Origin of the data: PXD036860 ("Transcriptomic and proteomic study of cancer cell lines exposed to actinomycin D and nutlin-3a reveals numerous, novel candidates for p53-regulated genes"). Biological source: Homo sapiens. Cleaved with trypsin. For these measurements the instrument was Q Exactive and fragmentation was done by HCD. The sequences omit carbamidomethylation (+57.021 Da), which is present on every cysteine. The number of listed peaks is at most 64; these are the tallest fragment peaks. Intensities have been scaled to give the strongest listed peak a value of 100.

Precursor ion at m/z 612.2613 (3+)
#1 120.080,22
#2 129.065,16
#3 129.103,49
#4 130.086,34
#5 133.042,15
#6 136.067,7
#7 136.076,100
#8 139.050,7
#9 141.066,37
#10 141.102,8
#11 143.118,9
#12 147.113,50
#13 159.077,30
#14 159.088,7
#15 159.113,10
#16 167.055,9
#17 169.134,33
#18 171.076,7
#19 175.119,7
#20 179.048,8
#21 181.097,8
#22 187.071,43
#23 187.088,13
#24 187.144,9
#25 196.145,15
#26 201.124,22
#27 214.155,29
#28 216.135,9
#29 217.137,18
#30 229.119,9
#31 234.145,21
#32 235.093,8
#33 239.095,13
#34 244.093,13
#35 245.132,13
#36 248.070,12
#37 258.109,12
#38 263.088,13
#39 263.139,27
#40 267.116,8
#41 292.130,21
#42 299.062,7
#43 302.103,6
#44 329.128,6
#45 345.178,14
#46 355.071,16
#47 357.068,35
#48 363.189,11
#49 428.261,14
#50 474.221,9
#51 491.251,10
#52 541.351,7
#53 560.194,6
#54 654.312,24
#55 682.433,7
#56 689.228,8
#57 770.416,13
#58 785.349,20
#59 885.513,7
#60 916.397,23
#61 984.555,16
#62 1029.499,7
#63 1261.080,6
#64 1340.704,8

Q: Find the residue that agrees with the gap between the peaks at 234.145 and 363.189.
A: The gap equals 129.044 and corresponds to glutamate (E), which has a residue mass of 129.043.

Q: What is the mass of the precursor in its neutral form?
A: Neutral mass = 3 × (m/z − 1.00728) = 1833.762 Da.

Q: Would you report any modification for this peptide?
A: No.

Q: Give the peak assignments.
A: {"y1 +K": 147.11, "y2 +S": 234.15, "y3 +E": 363.19, "y4 +Q": 491.25, "y5 +Y": 654.31, "y6 +M": 785.35, "y7 +M": 916.40, "b2 +AD": 187.07, "b3 +G": 244.09, "y1-H2O": 129.10, "y1-NH3": 130.09, "y2-H2O": 216.14, "y3-H2O": 345.18, "y4-NH3": 474.22, "b7-H2O": 689.23, "a2": 159.08, "immonium C(cam)": 133.04, "immonium Y": 136.08}

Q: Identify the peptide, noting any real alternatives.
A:
* ADGESCSVLMMYQESK - 99%

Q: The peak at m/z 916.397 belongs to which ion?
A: The annotation at m/z 916.397 is y7, which stands for the last 7 residues (MMYQESK), charge 1+.